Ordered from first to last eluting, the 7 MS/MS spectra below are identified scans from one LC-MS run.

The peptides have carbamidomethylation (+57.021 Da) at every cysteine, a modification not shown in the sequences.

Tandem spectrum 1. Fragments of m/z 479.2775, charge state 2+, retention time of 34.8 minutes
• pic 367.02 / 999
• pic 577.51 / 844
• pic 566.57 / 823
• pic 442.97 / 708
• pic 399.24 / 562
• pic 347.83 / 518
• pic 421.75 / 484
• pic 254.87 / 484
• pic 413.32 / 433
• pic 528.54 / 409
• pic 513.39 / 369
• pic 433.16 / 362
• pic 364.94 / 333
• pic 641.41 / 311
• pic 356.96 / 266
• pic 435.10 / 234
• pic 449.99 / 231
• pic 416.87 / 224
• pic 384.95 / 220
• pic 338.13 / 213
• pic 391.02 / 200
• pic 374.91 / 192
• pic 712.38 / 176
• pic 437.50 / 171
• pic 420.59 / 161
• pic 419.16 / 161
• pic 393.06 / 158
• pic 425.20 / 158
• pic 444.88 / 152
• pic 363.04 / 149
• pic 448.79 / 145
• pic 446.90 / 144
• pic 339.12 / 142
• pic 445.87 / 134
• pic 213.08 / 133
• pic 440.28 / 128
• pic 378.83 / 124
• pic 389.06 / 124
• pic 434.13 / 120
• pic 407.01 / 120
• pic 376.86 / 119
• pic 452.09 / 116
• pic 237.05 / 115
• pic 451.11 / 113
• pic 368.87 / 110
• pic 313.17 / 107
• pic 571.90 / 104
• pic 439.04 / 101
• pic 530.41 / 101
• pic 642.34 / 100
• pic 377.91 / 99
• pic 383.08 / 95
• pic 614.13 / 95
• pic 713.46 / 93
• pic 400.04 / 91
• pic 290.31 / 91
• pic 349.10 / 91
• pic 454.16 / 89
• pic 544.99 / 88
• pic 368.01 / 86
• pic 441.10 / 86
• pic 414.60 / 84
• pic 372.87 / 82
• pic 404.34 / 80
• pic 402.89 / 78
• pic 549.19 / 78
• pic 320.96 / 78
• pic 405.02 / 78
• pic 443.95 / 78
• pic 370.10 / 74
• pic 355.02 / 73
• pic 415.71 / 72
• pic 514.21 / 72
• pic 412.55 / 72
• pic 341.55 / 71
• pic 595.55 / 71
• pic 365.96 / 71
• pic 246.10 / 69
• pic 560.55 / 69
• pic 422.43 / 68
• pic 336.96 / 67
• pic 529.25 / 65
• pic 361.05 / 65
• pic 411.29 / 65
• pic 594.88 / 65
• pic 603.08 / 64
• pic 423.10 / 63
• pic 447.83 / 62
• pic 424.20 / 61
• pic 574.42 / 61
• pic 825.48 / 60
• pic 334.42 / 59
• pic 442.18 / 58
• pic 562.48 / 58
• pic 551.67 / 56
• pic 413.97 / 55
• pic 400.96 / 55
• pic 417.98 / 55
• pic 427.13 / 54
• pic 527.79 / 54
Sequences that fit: {"DRIQKAIN": "95%"}
Formula: C40H72N14O13
Monoisotopic mass: 956.5403 Da
Stretches of unproven order: R2-Q4
Assignments:
| m/z | ion |
|---|---|
| 246.10 | y2 |
| 413.32 | b7++ |
| 421.75 | y7++ |
| 513.39 | b4 |
| 514.21 | b4 isotope |
| 641.41 | b5 |
| 642.34 | b5 isotope |
| 712.38 | b6 |
| 713.46 | b6 isotope |

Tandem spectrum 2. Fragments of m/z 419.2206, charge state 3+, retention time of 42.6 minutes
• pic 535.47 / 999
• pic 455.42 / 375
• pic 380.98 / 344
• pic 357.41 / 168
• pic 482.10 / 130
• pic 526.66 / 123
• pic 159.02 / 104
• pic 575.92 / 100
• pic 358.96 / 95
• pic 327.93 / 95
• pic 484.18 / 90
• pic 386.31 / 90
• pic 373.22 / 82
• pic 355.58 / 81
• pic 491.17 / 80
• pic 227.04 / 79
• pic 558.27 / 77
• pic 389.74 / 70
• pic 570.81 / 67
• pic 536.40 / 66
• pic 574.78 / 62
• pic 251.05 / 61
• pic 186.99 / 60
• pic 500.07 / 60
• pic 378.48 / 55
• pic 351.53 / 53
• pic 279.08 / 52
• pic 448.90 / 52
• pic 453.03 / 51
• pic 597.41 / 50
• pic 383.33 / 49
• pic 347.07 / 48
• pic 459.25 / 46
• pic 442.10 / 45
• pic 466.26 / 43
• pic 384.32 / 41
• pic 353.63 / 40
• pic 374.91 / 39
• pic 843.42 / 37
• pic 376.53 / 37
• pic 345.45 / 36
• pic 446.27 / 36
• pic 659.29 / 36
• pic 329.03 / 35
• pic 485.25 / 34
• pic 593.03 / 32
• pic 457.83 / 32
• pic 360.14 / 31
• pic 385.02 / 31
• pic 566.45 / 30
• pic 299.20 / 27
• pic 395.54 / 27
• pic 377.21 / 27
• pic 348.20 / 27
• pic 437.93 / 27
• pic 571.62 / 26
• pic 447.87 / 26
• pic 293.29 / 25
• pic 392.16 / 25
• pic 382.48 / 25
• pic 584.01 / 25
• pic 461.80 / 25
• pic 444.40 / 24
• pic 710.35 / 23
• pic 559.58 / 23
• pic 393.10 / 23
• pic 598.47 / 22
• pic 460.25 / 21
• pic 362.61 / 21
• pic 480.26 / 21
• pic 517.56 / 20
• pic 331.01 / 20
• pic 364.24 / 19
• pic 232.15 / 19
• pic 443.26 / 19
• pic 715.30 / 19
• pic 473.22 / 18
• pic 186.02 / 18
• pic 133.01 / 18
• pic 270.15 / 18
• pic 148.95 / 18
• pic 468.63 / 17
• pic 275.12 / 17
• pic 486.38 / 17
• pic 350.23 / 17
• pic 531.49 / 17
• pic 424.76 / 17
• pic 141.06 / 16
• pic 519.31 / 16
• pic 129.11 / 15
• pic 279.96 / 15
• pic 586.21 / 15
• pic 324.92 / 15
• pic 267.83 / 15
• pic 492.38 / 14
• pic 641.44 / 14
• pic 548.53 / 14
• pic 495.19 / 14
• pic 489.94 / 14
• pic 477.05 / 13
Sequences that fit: {"DACAKLLEKHA": "99%"}
Formula: C53H90N16O17S
Monoisotopic mass: 1254.6391 Da
Stretches of unproven order: A4-K5, E8-K9, H10-A11
Assignments:
| m/z | ion |
|---|---|
| 159.02 | a2 |
| 186.99 | b2 |
| 227.04 | y2 |
| 347.07 | b3 |
| 355.58 | y6++ |
| 357.41 | y9+++ |
| 380.98 | y10+++ |
| 455.42 | y8++ |
| 484.18 | y4 |
| 485.25 | y4 isotope |
| 526.66 | y9-H2O++ or y9-NH3++ |
| 535.47 | y9++ |
| 597.41 | y5 |
| 598.47 | y5 isotope |
| 659.29 | b6 |
| 710.35 | y6 |

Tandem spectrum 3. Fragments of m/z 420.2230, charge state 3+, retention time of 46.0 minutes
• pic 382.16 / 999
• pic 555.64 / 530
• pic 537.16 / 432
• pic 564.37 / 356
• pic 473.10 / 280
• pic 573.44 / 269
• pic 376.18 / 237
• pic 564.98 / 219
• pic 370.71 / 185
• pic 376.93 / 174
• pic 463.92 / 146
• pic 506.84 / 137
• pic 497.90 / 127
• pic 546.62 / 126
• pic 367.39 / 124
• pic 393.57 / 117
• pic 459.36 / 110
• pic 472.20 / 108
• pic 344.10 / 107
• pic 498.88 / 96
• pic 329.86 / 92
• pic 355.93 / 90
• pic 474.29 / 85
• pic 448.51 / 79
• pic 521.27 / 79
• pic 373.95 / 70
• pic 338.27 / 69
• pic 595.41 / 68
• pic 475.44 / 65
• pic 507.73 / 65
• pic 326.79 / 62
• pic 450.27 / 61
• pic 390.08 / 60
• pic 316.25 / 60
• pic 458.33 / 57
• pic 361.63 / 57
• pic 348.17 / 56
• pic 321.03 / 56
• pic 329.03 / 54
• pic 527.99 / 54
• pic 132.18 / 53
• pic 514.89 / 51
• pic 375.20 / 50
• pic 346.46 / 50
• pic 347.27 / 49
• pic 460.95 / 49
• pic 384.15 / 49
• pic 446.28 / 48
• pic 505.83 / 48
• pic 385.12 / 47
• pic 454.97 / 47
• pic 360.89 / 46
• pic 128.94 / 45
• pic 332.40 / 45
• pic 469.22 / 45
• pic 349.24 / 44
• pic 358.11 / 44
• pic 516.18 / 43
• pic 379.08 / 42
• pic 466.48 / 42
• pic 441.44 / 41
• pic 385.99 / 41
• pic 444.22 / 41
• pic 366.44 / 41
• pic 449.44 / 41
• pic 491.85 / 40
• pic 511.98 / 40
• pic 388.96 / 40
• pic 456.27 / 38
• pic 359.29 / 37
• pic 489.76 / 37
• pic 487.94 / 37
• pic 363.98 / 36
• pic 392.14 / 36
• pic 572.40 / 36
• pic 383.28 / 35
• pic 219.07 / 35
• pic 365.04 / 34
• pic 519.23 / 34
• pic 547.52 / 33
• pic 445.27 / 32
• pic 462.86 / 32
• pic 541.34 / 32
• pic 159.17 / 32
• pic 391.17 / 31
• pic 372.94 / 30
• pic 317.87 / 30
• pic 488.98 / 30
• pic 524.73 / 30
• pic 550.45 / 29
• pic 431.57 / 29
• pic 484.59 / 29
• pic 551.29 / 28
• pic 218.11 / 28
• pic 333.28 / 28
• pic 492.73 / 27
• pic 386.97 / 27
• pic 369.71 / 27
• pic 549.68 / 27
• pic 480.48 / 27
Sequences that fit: {"DAKFSHRTPSL": "99%"}
Formula: C55H87N17O17
Monoisotopic mass: 1257.6466 Da
Stretches of unproven order: F4-S5, R7-T8, P9-S10
Assignments:
| m/z | ion |
|---|---|
| 132.18 | y1 |
| 344.10 | b6++ |
| 355.93 | y6++ |
| 382.16 | y10+++ |
| 472.20 | b8++ |
| 473.10 | y8++ |
| 537.16 | y9++ |
| 555.64 | b10-H2O++ or b10-NH3++ |
| 564.37 | b10++ |
| 573.44 | y5 |

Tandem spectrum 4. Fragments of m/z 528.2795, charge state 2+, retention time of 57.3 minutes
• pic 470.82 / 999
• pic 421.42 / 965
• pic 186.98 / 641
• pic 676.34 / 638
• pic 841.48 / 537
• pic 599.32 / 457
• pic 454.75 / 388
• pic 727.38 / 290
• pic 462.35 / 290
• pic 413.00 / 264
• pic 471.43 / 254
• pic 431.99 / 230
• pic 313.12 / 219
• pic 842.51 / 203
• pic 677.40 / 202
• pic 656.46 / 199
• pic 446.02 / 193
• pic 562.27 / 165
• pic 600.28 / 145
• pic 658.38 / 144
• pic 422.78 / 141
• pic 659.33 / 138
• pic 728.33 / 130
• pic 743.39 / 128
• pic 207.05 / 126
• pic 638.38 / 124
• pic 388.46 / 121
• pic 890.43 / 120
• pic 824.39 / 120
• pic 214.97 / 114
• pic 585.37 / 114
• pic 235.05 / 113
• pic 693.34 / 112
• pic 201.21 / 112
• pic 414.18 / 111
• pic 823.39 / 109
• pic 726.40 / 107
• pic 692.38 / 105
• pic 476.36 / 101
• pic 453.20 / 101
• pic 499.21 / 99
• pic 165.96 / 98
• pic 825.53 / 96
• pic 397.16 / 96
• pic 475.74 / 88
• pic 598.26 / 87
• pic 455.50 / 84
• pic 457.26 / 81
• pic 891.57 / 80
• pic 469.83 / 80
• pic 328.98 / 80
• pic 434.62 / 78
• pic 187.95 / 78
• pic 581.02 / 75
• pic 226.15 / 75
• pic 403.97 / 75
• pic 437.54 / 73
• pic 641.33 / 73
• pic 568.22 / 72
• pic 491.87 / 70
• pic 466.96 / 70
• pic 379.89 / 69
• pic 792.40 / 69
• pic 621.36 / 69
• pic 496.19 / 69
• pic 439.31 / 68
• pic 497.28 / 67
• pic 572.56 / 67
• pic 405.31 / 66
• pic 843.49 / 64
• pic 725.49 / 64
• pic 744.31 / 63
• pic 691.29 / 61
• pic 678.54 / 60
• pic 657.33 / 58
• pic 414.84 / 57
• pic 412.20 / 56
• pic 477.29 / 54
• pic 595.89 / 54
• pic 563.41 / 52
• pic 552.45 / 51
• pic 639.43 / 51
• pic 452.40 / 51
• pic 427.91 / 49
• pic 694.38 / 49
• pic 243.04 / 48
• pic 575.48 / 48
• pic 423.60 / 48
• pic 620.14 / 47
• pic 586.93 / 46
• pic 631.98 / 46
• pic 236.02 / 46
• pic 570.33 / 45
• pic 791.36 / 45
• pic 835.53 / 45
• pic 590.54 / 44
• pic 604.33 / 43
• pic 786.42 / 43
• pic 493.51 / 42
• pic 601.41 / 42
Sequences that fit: {"DVNKKASFF": "99%"}
Formula: C49H74N12O14
Monoisotopic mass: 1054.5447 Da
Stretches of unproven order: none
Assignments:
| m/z | ion |
|---|---|
| 165.96 | y1 |
| 186.98 | a2 |
| 214.97 | b2 |
| 313.12 | y2 |
| 421.42 | y7++ |
| 439.31 | b4-H2O |
| 453.20 | y4-H2O |
| 457.26 | b4 |
| 470.82 | y8++ |
| 568.22 | b5-NH3 |
| 585.37 | b5 |
| 599.32 | y5 |
| 600.28 | y5 isotope |
| 638.38 | b6-H2O |
| 656.46 | b6 |
| 657.33 | b6 isotope |
| 726.40 | b7-NH3 |
| 727.38 | y6 |
| 728.33 | y6 isotope |
| 743.39 | b7 |
| 744.31 | b7 isotope |
| 824.39 | y7-NH3 |
| 841.48 | y7 |
| 842.51 | y7 isotope |
| 890.43 | b8 |
| 891.57 | b8 isotope |

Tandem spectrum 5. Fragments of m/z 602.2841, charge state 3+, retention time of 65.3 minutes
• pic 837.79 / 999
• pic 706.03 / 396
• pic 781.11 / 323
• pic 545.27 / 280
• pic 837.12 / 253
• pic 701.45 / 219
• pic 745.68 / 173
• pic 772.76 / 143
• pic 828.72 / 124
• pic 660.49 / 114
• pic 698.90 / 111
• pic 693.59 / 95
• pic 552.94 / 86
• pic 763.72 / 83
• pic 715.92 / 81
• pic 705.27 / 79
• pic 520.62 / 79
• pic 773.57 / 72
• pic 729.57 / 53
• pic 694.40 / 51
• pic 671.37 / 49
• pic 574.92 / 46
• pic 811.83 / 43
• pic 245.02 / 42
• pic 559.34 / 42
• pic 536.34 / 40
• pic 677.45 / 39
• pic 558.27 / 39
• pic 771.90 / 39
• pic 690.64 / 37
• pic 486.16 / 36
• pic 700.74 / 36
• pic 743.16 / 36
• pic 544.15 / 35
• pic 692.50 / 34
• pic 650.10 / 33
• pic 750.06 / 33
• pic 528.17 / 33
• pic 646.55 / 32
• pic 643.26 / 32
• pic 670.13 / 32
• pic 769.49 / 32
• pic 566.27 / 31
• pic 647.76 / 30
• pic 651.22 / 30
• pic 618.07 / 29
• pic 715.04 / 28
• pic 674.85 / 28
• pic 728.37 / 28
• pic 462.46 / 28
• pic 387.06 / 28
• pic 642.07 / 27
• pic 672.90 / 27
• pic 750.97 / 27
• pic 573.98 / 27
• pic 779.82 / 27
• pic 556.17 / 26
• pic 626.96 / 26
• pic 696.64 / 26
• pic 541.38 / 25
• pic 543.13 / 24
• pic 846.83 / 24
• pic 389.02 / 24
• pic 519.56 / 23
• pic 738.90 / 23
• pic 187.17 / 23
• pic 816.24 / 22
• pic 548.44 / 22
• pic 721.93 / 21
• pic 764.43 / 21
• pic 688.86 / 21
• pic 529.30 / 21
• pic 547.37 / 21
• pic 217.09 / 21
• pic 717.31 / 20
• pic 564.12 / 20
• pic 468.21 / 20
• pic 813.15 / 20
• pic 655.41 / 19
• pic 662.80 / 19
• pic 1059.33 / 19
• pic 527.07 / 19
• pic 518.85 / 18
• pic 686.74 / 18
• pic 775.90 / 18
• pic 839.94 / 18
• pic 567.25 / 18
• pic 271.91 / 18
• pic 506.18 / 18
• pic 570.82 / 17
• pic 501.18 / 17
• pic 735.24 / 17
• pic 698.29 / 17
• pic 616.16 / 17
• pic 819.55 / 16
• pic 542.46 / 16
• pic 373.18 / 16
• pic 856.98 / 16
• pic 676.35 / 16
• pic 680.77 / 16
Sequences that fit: {"DEAGLPTKMRGEDGSEI": "99%"}
Formula: C73H121N21O30S
Monoisotopic mass: 1803.8309 Da
Stretches of unproven order: D1-E2, G4-L5, P6-R10, G11-S15
Assignments:
| m/z | ion |
|---|---|
| 217.09 | a2 |
| 245.02 | b2 |
| 486.16 | b5 |
| 660.49 | y12++ |
| 706.03 | y7 |
| 745.68 | y14++ |
| 763.72 | b15-H2O++ |
| 772.76 | b15++ |
| 781.11 | y15++ |
| 828.72 | b16-H2O++ or b16-NH3++ |
| 837.79 | b16++ |

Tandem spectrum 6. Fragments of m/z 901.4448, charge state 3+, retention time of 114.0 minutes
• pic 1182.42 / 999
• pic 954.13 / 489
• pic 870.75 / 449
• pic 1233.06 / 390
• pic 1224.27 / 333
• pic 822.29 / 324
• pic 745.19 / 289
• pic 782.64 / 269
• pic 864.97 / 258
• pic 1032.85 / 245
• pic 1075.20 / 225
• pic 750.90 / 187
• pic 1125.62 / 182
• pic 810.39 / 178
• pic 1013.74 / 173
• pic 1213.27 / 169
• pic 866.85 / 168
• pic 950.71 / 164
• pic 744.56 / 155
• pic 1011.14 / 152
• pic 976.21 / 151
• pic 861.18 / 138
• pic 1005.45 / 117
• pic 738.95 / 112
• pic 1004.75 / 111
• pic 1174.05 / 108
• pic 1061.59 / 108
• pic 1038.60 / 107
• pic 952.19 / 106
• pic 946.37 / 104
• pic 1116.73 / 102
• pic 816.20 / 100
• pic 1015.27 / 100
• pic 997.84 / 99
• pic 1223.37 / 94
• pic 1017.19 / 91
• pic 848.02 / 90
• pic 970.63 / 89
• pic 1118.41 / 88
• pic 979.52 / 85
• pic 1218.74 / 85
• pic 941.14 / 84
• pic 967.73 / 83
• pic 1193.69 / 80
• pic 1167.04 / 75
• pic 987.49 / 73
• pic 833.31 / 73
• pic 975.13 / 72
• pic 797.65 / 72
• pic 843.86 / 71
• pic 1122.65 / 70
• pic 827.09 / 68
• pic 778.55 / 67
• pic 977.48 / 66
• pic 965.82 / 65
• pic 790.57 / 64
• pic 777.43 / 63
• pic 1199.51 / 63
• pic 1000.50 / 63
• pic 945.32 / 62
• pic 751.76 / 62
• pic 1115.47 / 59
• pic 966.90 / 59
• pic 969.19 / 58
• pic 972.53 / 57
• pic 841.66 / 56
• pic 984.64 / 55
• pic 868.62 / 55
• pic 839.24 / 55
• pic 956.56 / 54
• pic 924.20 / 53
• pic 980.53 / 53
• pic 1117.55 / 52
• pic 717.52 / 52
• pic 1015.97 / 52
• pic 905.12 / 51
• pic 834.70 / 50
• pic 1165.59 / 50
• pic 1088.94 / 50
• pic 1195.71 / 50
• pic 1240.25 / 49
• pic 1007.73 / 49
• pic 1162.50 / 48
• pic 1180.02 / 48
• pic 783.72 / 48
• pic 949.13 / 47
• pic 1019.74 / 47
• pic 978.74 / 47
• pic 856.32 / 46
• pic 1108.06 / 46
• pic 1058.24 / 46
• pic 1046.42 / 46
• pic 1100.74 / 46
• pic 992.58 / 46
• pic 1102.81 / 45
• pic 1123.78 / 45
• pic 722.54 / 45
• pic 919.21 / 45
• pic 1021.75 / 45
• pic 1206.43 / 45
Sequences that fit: {"DMMKAAENQVKFSVDLVNQTITYG": "90%"}
Formula: C117H188N30O39S2
Monoisotopic mass: 2701.3091 Da
Stretches of unproven order: D1-E7, N8-V10, K11-D15, L16-V17, Y23-G24
Assignments:
| m/z | ion |
|---|---|
| 777.43 | b7 |
| 822.29 | b22+++ |
| 848.02 | b15++ |
| 954.13 | b17++ |
| 1011.14 | b18++ |
| 1075.20 | b19++ |
| 1118.41 | b10 |
| 1125.62 | b20++ |
| 1182.42 | b21++ |
| 1233.06 | b22++ |

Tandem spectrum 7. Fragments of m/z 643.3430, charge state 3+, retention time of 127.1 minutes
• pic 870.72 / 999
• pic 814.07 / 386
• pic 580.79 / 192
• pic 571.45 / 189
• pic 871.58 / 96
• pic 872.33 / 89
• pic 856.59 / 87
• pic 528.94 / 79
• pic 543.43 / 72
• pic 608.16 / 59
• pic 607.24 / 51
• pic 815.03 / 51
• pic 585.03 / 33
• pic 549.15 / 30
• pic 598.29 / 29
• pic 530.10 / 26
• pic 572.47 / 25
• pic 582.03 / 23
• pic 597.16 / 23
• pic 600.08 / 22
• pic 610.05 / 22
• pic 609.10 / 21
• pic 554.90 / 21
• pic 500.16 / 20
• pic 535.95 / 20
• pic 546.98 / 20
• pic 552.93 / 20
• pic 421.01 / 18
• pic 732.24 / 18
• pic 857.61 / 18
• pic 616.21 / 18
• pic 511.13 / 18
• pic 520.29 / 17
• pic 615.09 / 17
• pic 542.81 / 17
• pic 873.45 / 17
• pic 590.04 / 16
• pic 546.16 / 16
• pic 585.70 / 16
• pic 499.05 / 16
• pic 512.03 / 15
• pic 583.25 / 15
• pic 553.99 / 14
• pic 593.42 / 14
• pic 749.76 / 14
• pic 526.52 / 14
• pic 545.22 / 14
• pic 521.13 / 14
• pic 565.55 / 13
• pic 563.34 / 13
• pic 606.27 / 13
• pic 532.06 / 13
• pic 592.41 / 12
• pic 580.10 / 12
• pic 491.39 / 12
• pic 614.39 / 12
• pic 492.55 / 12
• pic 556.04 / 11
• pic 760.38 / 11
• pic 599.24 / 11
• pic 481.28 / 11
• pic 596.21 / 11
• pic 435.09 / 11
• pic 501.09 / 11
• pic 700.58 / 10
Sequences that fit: {"DYHLMVLPQMLRELIG": "99%"}
Formula: C87H142N22O23S2
Monoisotopic mass: 1927.0060 Da
Stretches of unproven order: D1-L7, P8-E13, I15-G16
Assignments:
| m/z | ion |
|---|---|
| 528.94 | y9++ |
| 580.79 | b14+++ |
| 814.07 | b13++ |
| 870.72 | b14++ |

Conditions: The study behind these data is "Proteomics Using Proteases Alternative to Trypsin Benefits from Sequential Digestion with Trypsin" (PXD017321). The origin of the sample is Schizosaccharomyces pombe OY26. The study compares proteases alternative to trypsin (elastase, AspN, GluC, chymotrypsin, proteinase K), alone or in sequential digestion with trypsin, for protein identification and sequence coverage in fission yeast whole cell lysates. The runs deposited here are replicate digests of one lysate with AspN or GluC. Enzyme: Asp-N. Peptides were fragmented with CID and the spectra were recorded on LTQ Orbitrap Elite. Expect fragment mass errors of up to 0.5 m/z.